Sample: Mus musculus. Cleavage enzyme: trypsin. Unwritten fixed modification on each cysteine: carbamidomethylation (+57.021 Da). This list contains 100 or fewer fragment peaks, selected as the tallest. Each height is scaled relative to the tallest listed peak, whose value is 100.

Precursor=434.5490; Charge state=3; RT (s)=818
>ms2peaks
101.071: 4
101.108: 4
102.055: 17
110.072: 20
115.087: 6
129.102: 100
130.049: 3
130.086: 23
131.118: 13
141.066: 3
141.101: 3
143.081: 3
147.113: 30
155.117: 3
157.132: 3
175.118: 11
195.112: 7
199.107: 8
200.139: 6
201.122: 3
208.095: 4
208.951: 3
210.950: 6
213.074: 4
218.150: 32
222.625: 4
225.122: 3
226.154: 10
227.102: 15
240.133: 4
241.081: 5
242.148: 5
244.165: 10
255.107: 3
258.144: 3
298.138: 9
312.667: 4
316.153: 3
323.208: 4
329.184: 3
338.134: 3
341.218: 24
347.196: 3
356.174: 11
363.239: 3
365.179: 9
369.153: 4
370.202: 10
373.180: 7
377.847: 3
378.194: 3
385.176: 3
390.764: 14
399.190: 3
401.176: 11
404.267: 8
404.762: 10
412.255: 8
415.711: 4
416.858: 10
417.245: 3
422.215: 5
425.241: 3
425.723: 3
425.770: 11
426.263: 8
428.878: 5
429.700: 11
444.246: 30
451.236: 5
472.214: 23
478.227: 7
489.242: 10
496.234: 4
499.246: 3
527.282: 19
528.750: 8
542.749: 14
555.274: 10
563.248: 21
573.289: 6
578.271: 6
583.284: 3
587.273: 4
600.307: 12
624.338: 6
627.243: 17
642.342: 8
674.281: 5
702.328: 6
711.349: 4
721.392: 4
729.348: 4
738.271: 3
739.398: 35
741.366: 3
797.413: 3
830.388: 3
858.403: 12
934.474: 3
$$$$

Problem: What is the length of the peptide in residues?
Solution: The peptide has 11 residues.

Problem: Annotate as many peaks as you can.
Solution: 147.113 y1 +K, 218.150 y2 +A, 347.196 y3 +E, 444.246 y4 +P, 222.625 y4²⁺, 573.289 y5 +E, 702.328 y6 +E, 415.711 y7²⁺ +K, 451.236 y8²⁺ +A, 401.176 b3 +DRE, 472.214 b4 +A, 600.307 b5 +K, 729.348 b6 +E, 365.179 b6²⁺, 858.403 b7 +E, 429.700 b7²⁺, 478.227 b8²⁺ +P, 542.749 b9²⁺ +E, 578.271 b10²⁺ +A, 129.102 y1-H2O, 130.086 y1-NH3, 200.139 y2-H2O, 201.122 y2-NH3, 329.184 y3-H2O, 555.274 y5-H2O, 255.107 b2-NH3, 583.284 b5-NH3, 711.349 b6-H2O, 356.174 b6-H2O²⁺, 373.180 a3, 428.878 p-NH3³⁺, 298.138 int PEA, 101.108 immonium K, 102.055 immonium E

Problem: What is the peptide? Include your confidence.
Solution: DREAKEEPEAK
Confidence: 0.99
Likely also present: KPTEAPPK, 2+, precursor 434.25. Ions: 226.154 b2, 244.165 y2, 341.218 y3, 412.255 y4, 527.282 b5, 624.338 b6, 642.342 y6, 739.398 y7